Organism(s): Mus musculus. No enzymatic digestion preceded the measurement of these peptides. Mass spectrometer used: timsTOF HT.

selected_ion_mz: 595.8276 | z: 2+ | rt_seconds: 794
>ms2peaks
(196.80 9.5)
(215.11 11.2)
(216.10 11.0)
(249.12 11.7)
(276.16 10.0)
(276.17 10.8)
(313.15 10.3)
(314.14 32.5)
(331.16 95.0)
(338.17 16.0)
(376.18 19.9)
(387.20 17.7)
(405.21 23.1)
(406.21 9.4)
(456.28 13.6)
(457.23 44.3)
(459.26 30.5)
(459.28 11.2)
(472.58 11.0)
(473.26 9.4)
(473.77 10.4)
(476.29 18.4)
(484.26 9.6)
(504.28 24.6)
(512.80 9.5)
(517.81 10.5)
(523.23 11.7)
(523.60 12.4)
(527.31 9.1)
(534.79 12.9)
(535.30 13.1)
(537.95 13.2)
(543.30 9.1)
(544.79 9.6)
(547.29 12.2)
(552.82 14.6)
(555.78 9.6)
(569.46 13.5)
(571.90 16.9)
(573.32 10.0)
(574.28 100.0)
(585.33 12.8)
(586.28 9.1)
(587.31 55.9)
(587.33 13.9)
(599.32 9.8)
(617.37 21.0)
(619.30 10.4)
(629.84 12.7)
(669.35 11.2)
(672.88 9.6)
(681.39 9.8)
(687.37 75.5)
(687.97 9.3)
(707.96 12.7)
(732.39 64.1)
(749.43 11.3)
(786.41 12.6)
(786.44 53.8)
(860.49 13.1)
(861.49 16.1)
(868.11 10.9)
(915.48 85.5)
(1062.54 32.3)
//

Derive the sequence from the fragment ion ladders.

The neutral mass calculated from the precursor m/z 595.8276 and charge 2+ is 1189.641 Da.

Take water plus a proton (19.018) as the start and read the y series from the C-terminus:
y? 331.16: +312.14 = a gap, left open
y? 459.26: +128.10 = K
y? 574.28: +115.02 = D
y? 687.37: +113.09 = L/I
y? 786.44: +99.07 = V
y? 915.48: +129.04 = E
y? 1062.54: +147.06 = F
Step from the last y ion to MH+: 128.11 = K

Series: b; read from: N-terminus; start: a proton (1.007):
b2 276.17: +275.16 = tentatively F + K, order unknown
b3 405.21: +129.04 = E
b4 504.28: +99.07 = V
b5 617.37: +113.09 = L/I
b6 732.39: +115.02 = D
b7 860.49: +128.10 = K
The last b ion falls 312.15 short of MH+ minus water, which corresponds to a gap, left open

These steps get as far as KFEVLDK<312.14>, leaving the gaps open. L = Leu or Ile.

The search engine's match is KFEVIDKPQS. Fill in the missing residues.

PQS accounts for the 312.14 gap (calc. 312.143).
Whole peptide: calculated 1189.634 Da, measured 1189.641.

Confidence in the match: high
Peaks accounted for: y5 = 574.28; y3 = 331.16; y8 = 915.48; y6 = 687.37; b6 = 732.39; precursor-17^2 = 587.31; y7 = 786.44; internal EVID = 457.23; y3-17 = 314.14; y9 = 1062.54; y4 = 459.26; b4 = 504.28; b3 = 405.21; b5 = 617.37; a4 = 476.29; b3-18 = 387.20; internal VIDK = 456.28; b7 = 860.49; b9-17^2 = 534.79; b2 = 276.17; b9^2 = 543.30